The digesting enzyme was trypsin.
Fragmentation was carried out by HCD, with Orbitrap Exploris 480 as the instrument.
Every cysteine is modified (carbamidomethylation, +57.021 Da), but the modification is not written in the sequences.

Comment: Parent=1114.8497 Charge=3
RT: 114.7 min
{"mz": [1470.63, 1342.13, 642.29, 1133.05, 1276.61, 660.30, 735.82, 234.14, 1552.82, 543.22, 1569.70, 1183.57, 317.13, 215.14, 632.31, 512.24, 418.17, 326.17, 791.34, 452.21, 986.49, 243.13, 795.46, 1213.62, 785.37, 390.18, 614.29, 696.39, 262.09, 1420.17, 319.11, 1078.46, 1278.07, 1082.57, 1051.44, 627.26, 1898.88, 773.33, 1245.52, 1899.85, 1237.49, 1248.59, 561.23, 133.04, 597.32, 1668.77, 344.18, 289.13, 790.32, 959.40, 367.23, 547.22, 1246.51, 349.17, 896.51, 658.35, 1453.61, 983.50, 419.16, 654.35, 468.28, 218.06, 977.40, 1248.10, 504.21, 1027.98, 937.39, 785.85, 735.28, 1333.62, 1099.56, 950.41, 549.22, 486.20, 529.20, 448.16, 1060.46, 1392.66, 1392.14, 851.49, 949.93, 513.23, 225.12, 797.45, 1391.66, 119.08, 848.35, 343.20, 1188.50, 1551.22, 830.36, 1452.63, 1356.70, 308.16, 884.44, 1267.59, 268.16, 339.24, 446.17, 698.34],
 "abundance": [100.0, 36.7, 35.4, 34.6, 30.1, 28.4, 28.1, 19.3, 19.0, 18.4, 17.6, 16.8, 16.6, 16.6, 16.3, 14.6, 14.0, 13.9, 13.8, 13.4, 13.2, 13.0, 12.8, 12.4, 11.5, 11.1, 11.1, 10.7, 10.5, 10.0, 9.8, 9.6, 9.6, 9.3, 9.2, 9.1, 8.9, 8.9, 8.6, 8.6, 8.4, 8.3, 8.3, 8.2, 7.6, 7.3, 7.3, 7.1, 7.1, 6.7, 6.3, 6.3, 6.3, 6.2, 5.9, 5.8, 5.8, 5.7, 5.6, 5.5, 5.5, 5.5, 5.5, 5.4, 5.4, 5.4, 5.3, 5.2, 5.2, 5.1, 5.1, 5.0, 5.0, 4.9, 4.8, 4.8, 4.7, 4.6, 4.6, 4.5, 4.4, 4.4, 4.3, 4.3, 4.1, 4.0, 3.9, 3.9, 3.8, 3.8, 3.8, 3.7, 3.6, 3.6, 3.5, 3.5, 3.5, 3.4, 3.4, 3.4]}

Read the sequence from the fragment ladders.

Precursor at m/z 1114.8497 and 3+, hence neutral mass 3341.527 Da.

y ladder as read from the C-terminus, with water plus a proton (19.018) as the base:
y2 234.14: +215.12 = a gap (could be K + S, in either order)
y3 349.17: +115.03 = D
y4 512.24: +163.07 = Y
y5 627.26: +115.02 = D
y6 790.32: +163.06 = Y
y7 937.39: +147.07 = F
y8 1051.44: +114.05 = N
y9 1188.50: +137.06 = H
y10 1245.52: +57.02 = G
y12 1470.63: +225.11 = a gap (could be P + Q, in either order)
y13 1569.70: +99.07 = V
y14 1668.77: +99.07 = V
y16 1898.88: +230.11 = a gap (could be E + T, or M + V, in either order)
Interval from the last y ion to the full peptide (MH+): 1443.65 = unidentified residues

Beginning at a proton (1.007), read the b ions from the N-terminus:
b2 243.13: +242.12 = a gap (could be E + L/I, or K + N, in either order)
b3 344.18: +101.05 = T
b4 504.21: +160.03 = C(+57.02)
b5 561.23: +57.02 = G
b6 660.30: +99.07 = V
b7 791.34: +131.04 = M
b8 848.35: +57.01 = G
b9 977.40: +129.05 = E
b10 1078.46: +101.06 = T

Joining the ladders at b 1078.46 and y 1898.88: 366.20 = unidentified residues

So far the sequence reads <242.12>TCGVMGET<366.20><230.11>VV<225.11>GHNFYDYD<215.12>, with masses in place of the unread parts.

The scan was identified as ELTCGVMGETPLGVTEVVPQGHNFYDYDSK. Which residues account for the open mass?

EL weighs 242.127, for the gap of 242.12.
PLGV weighs 366.227, for the gap of 366.20.
TE weighs 230.090, for the gap of 230.11.
PQ weighs 225.111, for the gap of 225.11.
SK weighs 215.127, for the gap of 215.12.
Peptide mass: 3341.522 Da (calculated).

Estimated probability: 0.99
What each peak is:
ion	m/z
y2	234.14
y3	349.17
y4	512.24
y5	627.26
y6	790.32
y7	937.39
y8	1051.44
y9	1188.50
y10	1245.52
y12	1470.63
y12²⁺	735.82
y13	1569.70
y14	1668.77
y16	1898.88
y16²⁺	949.93
y18²⁺	1027.98
y20²⁺	1133.05
y21²⁺	1183.57
y22²⁺	1248.10
y23²⁺	1276.61
y24²⁺	1342.13
y25²⁺	1391.66
y26²⁺	1420.17
b2	243.13
b3	344.18
b4	504.21
b5	561.23
b6	660.30
b7	791.34
b8	848.35
b9	977.40
b10	1078.46
y12-H2O	1452.63
y12-NH3	1453.61
y23-H2O²⁺	1267.59
y24-NH3²⁺	1333.62
b2-H2O	225.12
b3-H2O	326.17
b4-H2O	486.20
b5-H2O	543.22
b6-H2O	642.29
b7-H2O	773.33
b8-H2O	830.36
b9-H2O	959.40
a2	215.14
a6	632.31
CG internal	218.06
TC internal	262.09
PLG internal	268.16
CGV internal	317.13
TCG internal	319.11
PLGV internal	367.23
TCGV internal	418.17
MGET internal	419.16
PLGVT internal	468.28
PLGVTE internal	597.32
imm(C(cam))	133.04